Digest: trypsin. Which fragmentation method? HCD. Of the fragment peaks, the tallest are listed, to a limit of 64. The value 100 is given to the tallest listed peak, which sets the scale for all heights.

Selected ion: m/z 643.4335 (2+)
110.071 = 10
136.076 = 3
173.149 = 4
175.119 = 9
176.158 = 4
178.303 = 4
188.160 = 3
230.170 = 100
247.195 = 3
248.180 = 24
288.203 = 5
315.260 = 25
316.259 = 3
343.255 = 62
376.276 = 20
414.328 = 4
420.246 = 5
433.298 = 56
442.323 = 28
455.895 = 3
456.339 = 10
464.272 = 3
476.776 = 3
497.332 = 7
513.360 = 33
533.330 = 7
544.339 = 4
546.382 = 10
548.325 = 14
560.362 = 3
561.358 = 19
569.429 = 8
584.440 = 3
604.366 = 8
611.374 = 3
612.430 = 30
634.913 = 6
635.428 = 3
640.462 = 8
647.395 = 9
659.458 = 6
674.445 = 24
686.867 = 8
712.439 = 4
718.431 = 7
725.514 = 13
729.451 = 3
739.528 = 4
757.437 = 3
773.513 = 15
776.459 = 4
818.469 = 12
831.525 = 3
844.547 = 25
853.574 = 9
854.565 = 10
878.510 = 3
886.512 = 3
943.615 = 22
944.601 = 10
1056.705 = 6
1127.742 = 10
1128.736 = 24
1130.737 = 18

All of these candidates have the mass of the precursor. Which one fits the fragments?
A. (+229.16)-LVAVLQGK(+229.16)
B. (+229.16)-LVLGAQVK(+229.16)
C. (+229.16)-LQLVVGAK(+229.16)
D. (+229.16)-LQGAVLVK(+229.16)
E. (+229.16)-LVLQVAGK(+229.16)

A = (+229.16)-LVAVLQGK(+229.16). Per candidate, the matched b and y ions number 13 for A, 7 for B, 3 for C, 3 for D and 7 for E.

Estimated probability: 99%
Identified fragments: tag ion 230.170, a1+ 315.260, b1+ 343.255, y1+ 376.276, a2+ 414.328, y2+ 433.298, b2+ 442.323, b3+ 513.360, y3+ 561.358, b4+ 612.430, y4+ 674.445, b5+ 725.514, y5+ 773.513, y6+ 844.547, b6+ 853.574, y7+ 943.615